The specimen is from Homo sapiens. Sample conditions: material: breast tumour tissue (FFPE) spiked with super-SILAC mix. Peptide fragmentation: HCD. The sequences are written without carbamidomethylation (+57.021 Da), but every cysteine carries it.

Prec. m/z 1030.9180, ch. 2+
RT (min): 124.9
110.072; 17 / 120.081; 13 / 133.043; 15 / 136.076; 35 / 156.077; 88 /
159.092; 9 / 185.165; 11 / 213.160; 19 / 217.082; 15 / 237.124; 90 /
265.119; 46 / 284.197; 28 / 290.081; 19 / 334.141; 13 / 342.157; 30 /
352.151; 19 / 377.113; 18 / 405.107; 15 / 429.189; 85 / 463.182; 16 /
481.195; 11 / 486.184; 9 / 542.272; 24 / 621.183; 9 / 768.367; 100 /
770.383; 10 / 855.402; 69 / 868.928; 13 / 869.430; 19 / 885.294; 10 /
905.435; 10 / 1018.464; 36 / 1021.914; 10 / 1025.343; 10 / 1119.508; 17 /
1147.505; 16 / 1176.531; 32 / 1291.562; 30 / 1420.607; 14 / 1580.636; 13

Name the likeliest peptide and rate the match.
* TYSECEDGTYSPEISWH | 0.99

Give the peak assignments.
110.07 -> immonium H, 133.04 -> immonium C(cam), 136.08 -> immonium Y, 156.08 -> y1, 159.09 -> immonium W, 217.08 -> int SE, 237.12 -> a2, 265.12 -> b2, 290.08 -> int EC, 334.14 -> b3-H2O, 342.16 -> y2, 352.15 -> b3, 377.11 -> int SEC, 405.11 -> int CED, 429.19 -> y3, 463.18 -> b4-H2O, 481.20 -> b4, 542.27 -> y4, 768.37 -> y6, 855.40 -> y7, 885.29 -> b7, 1018.46 -> y8, 1021.91 -> precursor-H2O++, 1119.51 -> y9, 1176.53 -> y10, 1291.56 -> y11, 1420.61 -> y12, 1580.64 -> y13

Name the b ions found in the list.
b2, b3, b4 and b7.

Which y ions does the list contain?
y1, y2, y3, y4, y6, y7, y8, y9, y10, y11, y12 and y13.

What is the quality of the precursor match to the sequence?
theoretical_mz=1030.9126; error=+5.3 ppm.